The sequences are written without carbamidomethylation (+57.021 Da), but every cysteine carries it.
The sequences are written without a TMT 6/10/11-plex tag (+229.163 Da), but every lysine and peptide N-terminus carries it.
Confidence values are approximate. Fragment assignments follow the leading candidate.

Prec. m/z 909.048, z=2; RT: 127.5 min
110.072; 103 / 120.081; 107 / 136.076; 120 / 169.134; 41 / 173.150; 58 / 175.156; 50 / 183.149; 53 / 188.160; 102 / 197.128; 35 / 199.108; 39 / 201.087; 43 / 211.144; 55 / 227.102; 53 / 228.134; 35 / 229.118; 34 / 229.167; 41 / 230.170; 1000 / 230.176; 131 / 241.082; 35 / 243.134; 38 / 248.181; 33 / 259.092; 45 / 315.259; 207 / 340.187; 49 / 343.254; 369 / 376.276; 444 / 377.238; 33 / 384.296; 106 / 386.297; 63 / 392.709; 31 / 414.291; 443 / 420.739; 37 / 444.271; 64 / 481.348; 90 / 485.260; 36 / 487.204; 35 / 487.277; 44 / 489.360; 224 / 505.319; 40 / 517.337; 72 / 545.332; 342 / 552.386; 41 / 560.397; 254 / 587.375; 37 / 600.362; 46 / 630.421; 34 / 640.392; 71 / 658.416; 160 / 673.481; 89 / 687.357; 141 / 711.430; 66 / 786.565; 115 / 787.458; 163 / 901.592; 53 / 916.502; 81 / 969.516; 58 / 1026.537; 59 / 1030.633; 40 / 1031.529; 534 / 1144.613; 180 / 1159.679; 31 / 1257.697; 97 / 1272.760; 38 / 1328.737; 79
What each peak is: 376.276 [y1], 489.360 [y2], 560.397 [y3], 673.481 [y4], 786.565 [y5], 901.592 [y6], 1030.633 [y7], 1159.679 [y8], 1272.760 [y9], 343.254 [b1], 414.291 [b2], 545.332 [b3], 658.416 [b4], 787.458 [b5], 916.502 [b6], 1031.529 [b7], 1144.613 [b8], 1257.697 [b9], 1328.737 [b10], 315.259 [a1], 386.297 [a2], 517.337 [a3], 630.421 [a4], 229.118 [int DL], 241.082 [int EE-H2O], 243.134 [int LE], 259.092 [int EE], 487.204 [int LEED], 230.170 [whole tag]
Sequence: LAMLEEDLLALK [99%]
Chemical formula: C77[13C]8H147N15[15N]2O23S
Matched intensity: 71%
Bonds covered: 11 of 11
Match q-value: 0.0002
Organism: Homo sapiens

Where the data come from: The biological material was derived from Homo sapiens. Protein digestion was performed with trypsin. Mass spectrometer Q Exactive HF, fragmentation HCD.